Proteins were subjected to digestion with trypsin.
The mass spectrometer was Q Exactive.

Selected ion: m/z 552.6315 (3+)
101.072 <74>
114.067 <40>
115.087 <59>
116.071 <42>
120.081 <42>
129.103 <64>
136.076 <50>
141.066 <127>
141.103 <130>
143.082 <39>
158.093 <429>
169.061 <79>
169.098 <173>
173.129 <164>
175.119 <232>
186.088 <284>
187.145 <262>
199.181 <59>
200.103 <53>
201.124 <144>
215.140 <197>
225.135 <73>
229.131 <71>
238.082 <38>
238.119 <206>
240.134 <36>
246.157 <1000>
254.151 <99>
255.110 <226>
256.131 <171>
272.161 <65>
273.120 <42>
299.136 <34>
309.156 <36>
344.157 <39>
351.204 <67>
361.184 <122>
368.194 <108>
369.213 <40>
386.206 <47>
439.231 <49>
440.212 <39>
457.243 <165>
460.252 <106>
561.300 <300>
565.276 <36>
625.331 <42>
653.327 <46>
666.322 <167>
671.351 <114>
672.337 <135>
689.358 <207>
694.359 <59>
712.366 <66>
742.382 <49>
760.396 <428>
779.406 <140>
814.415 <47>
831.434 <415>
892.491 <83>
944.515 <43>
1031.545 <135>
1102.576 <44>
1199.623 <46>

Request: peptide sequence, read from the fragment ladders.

The 3+ precursor at m/z 552.6315 corresponds to a neutral mass of 1654.873 Da.

y fragments, read from the C-terminus, starting with one water and one proton (19.018):
y1 175.119: +156.101 = R
y2 246.157: +71.038 = A
y3 361.184: +115.027 = D
y4 460.252: +99.068 = V
y5 561.300: +101.048 = T
y6 689.358: +128.058 = Q
y7 760.396: +71.038 = A
y8 831.434: +71.038 = A
y9 944.515: +113.081 = L/I
y10 1031.545: +87.030 = S
Whole peptide (MH+) minus the last y ion: 624.33 = a stretch that the mass alone does not identify

We read the b series from the N-terminus, starting from a proton (1.007):
b2 186.088: +185.081 = possibly A + N, or G + Q (order not shown)
b3 273.120: +87.032 = S
b4 386.206: +113.086 = L/I
b5 457.243: +71.037 = A
b7 625.331: +168.088 = possibly A + P (order not shown)
b8 712.366: +87.035 = S

The steps fix [185.081 Da]SLA[168.088 Da]SLAAQTVDAR, where a mass stands for residues that they leave open. L is written for L/I.

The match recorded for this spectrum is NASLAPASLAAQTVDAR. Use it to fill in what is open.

The gap of 185.081 is NA, calculated 185.080.
The gap of 168.088 is PA, calculated 168.090.
Peptide mass: 1654.864 Da (calculated).

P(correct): 99%
Ions assigned: imm Q (101.07) | internal AA-CO (115.09) | internal AP-CO (141.10) | internal AA (143.08) | a2 (158.09) | b2-NH3 (169.06) | internal AP (169.10) | internal SL-CO (173.13) | y1 (175.12) | b2 (186.09) | internal AQ (200.10) | internal SL (201.12) | y2-NH3 (229.13) | internal PAS-H2O (238.12) | internal APA (240.13) | y2 (246.16) | internal ASL-H2O (254.15) | b3-H2O (255.11) | internal PAS (256.13) | internal ASL (272.16) | b3 (273.12) | y3-NH3 (344.16) | y3 (361.18) | b4-H2O (368.19) | internal SLAP (369.21) | b4 (386.21) | b5-H2O (439.23) | b5-NH3 (440.21) | b5 (457.24) | y4 (460.25) | y5 (561.30) | b7 (625.33) | y6-H2O (671.35) | y6-NH3 (672.34) | y6 (689.36) | b8-H2O (694.36) | b8 (712.37) | y7-H2O (742.38) | y7 (760.40) | y8-NH3 (814.42) | y8 (831.43) | y9 (944.52) | y10 (1031.55)